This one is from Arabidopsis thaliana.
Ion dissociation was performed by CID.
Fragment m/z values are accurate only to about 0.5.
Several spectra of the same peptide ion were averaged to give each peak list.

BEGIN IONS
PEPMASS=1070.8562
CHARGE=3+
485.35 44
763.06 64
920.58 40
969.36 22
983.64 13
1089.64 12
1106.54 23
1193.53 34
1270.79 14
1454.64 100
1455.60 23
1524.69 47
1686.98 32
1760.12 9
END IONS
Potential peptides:
- (itraq8)-VAATASDPAPLQFLAPYSGC(cam)AM(ox)GEYFR, 60%
Peaks accounted for: y3 = 485.35, y13^2+ = 763.06, b7 = 920.58, y9 = 1106.54, y10 = 1193.53, b22^2+ or a11 = 1270.79, y13 = 1524.69, b14 = 1686.98